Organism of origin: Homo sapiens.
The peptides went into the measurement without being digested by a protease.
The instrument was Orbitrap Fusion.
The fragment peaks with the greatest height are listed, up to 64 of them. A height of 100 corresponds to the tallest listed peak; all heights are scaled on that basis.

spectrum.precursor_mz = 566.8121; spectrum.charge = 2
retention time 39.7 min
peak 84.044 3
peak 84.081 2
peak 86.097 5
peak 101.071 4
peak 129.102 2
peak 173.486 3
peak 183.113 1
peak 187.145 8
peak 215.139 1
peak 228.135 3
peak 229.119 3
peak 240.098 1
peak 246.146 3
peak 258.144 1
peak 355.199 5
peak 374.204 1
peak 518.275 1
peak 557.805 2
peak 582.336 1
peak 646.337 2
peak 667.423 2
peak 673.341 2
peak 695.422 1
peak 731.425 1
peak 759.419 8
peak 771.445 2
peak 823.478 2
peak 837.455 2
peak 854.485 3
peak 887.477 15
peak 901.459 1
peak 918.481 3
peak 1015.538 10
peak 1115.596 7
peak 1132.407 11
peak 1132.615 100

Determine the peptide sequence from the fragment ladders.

Precursor neutral mass is 1131.610 Da (m/z 566.8121, charge state 2+).

Here is the y series, read from the C-terminus and starting from water plus a proton (19.018):
y2 246.146: +227.128 = perhaps A + R, or L/I + N, or Q + V (order unknown)
y3 374.204: +128.058 = Q
y 771.445: +397.241 = residues left unassigned
y 918.481: +147.036 = M(+15.99)
Step from the final y ion to the whole peptide (MH+): 214.14 = perhaps L/I + T (order unknown)

b series, reading in from the N-terminus, initial value a proton (1.007):
b2 215.139: +214.132 = perhaps L/I + T (order unknown)
b4 518.275: +303.136 = perhaps M(+15.99) + R (order unknown)
b5 646.337: +128.062 = Q
b6 759.419: +113.082 = L/I
b7 887.477: +128.058 = Q
b8 1015.538: +128.061 = Q
Beyond the last b ion, up to the whole peptide (MH+, less water): 99.07 = V

b 518.275 plus y 771.445 differs from the neutral mass plus two protons by 156.10 = R

The steps fix {214.132}M(+15.99)RQLQQV, where a mass stands for residues that they leave open. Leu and Ile weigh the same, so both are written L.

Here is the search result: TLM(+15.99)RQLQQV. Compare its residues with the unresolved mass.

214.132 Da is TL, whose residues add up to 214.132.
Its calculated mass is 1131.607 Da, and the precursor gives 1131.610.

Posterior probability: 0.99
Identified fragments:
mz,ion
84.04,immonium Q-NH3
86.10,immonium L/I
101.07,immonium Q
187.15,a2
215.14,b2
228.14,y2-H2O
229.12,y2-NH3
246.15,y2
374.20,y3
518.28,b4
557.81,precursor-H2O++
582.34,b5-CH4SO
646.34,b5
695.42,b6-CH4SO
731.43,a6
759.42,b6
771.45,y6
823.48,b7-CH4SO
854.49,y7-CH4SO
887.48,b7
901.46,y7-NH3
918.48,y7
1015.54,b8
1132.62,precursor